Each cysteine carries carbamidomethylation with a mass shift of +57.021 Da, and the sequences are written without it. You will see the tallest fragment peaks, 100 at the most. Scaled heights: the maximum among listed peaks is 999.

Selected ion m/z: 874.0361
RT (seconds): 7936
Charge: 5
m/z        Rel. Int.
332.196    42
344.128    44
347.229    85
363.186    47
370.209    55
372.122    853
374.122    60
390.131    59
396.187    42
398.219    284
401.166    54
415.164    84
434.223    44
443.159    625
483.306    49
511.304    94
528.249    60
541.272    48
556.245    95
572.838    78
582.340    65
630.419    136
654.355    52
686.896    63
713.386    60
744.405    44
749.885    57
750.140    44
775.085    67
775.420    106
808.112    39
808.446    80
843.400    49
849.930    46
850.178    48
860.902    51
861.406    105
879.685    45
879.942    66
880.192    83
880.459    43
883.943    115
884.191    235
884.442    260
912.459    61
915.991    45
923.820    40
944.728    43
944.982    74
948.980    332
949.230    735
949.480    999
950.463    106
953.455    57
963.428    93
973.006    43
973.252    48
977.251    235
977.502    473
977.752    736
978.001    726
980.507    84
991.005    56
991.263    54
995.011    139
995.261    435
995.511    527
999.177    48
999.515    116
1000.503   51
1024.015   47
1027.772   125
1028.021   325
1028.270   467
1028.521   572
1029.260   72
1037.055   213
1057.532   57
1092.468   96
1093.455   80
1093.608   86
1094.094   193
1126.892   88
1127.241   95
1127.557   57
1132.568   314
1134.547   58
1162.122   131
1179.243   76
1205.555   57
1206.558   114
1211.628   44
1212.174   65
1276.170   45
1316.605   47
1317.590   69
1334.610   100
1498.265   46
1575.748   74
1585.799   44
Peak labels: 347.23 = y3 +SLK | 630.42 = y6 +GLI | 572.84 = y10(2+) | 686.90 = y12(2+) +ID | 744.41 = y13(2+) +D | 915.99 = y16(2+) +TIE | 980.51 = y17(2+) +E | 1037.06 = y18(2+) +L | 1093.61 = y19(2+) +I | 1162.12 = y20(2+) +H | 775.09 = y20(3+) | 808.11 = y21(3+) +V | 1276.17 = y22(2+) +E | 923.82 = y24(3+) +MS | 1498.27 = y26(2+) +PE | 999.18 = y26(3+) | 1132.57 = y30(3+) | 390.13 = b3 +EEM | 372.12 = b3-18 | 443.16 = b4-18 | 556.25 = b5-18 | 953.46 = b8-18 | 332.20 = internal-AIF | 398.22 = internal-FLH | 401.17 = internal-PESS | 511.30 = internal-IFLH | 775.42 = y20(3+)+i | 808.45 = y21(3+)+i | 999.52 = y26(3+)+i
Rank 1: EEMAIFLHPESSPEMSEVHILETIEDIDRDKDGLISLK
Posterior probability: 0.90
Mods: none
Molecular formula: C190H305N47O66S2
Precursor error: +1.0 ppm
Matched intensity: 27%
Bond coverage: 16 of 37
From protein: Reticulocalbin-3 (NEMVEDRAFT_v1g190767, A7SKE6)
Residues whose order the peaks leave open: E1-M3, A4-H8, P9-S12, P13-E14, M15-S16, T23-E25, I27-D28, R29-D32, G33-I35, S36-K38

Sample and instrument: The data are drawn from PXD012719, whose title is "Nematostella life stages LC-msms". The sample comes from Nematostella vectensis. The proteins underwent trypsin digestion. MS2 spectra: HCD, acquired on Q Exactive.